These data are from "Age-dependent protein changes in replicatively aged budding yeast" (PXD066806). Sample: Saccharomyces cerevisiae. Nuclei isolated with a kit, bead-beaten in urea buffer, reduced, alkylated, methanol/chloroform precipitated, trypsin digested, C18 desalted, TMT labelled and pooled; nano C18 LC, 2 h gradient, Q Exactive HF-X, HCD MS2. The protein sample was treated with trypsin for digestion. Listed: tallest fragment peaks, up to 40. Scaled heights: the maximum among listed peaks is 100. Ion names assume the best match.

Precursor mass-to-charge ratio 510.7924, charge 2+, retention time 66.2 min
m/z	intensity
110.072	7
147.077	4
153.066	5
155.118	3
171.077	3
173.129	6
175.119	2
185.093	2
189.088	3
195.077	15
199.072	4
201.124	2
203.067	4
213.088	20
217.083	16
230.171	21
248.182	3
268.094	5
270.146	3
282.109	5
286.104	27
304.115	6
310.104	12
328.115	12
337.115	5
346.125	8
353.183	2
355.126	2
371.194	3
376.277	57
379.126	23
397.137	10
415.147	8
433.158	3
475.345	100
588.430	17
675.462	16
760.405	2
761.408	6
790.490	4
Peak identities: 376.277 is y1; 475.345 is y2; 588.430 is y3; 675.462 is y4; 790.490 is y5; 346.125 is b3; 433.158 is b4; 213.088 is b2-H2O; 328.115 is b3-H2O; 415.147 is b4-H2O; 173.129 is internal SI-CO; 189.088 is internal TD-CO; 199.072 is internal TD-H2O; 201.124 is internal SI; 203.067 is internal DS; 217.083 is internal TD; 286.104 is internal TDS-H2O; 304.115 is internal TDS; 230.171 is tag ion
Peptide: (+42.01)-STDSIVK(+229.16)
Conf.: confident
Also possible: none
Mods: acetylation on the N-terminus and a TMT 6/10/11-plex tag on K7; Elemental formula: C41[13C]4H78N9[15N]O16; Calculated mass: 1019.5702 Da; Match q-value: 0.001; Precursor neutral mass: 1019.570 Da; Residues whose order the peaks leave open: S1-T2